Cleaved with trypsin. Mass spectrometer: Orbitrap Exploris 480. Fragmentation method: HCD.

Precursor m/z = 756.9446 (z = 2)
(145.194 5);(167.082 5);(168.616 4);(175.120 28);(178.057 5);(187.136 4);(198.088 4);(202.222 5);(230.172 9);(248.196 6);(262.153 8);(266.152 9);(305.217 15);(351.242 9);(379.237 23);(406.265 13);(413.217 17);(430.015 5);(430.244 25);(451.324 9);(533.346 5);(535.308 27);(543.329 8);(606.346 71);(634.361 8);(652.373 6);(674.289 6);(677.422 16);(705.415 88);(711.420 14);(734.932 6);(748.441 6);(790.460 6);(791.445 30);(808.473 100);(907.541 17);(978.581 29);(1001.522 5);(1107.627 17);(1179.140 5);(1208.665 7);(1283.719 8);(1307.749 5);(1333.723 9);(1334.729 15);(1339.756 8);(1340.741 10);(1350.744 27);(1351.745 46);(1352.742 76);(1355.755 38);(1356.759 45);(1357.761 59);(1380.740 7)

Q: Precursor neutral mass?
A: Multiplying (m/z − 1.00728) by 2 gives a neutral mass of 1511.875 Da.

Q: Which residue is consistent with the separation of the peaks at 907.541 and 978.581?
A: Gap of 71.040 observed, consistent with residue mass 71.037 for alanine (A).

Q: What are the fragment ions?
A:
175.120 → y(1) +R
262.153 → y(2) +S
430.244 → y(4) +PA
543.329 → y(5) +L
711.420 → y(7) +PA
808.473 → y(8) +P
907.541 → y(9) +V
978.581 → y(10) +A
1107.627 → y(11) +E
406.265 → b(1) +[+304.2071]-T
535.308 → b(2) +E
606.346 → b(3) +A
705.415 → b(4) +V
413.217 → y(4)-NH3
790.460 → y(8)-H2O
791.445 → y(8)-NH3
677.422 → a(4)
266.152 → PPA internal
379.237 → PPAL internal
305.217 → cleaved tag

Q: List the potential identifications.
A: [+304.2071]-TEAVPPALPASR
Match probability: 99%